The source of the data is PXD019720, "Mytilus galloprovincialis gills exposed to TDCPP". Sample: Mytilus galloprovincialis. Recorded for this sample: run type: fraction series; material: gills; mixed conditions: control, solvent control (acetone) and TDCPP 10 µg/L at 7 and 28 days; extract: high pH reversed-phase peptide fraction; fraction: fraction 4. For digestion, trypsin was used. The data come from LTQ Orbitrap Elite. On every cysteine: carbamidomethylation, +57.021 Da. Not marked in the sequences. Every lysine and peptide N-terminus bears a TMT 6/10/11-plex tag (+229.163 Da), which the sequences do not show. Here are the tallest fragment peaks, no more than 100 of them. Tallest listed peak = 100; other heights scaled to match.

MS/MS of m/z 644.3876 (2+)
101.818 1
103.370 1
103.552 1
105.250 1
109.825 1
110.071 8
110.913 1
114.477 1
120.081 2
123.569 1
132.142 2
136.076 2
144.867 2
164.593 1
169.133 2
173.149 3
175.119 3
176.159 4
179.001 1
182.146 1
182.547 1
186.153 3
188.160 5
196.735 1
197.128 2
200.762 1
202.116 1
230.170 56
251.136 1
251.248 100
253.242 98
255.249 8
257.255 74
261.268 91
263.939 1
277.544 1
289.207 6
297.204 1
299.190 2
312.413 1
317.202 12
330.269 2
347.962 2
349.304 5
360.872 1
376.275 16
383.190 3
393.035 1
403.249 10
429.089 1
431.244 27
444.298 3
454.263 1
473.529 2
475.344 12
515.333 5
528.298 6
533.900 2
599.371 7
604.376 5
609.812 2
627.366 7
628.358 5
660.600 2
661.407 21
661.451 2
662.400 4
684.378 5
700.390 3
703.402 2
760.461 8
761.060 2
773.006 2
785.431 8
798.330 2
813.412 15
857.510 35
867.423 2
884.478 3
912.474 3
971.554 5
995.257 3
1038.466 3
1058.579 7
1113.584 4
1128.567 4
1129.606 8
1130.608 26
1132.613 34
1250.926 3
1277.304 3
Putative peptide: SNPVGEVK (high)
Formula: C51[13C]8H100N12[15N]2O17
Theoretical neutral mass: 1286.7600 Da
Bond coverage: 7 of 7
Protein's organism: Mytilus galloprovincialis
Precursor neutral mass: 1286.761 Da
Residues whose order the peaks leave open: none
Ion assignments: tag ion at 230.170, a1 at 289.207, b1 at 317.202, y1 at 376.275, a2 at 403.249, b2 at 431.244, y2 at 475.344, b3 at 528.298, a4 at 599.371, b4 at 627.366, y4 at 661.407, b5 at 684.378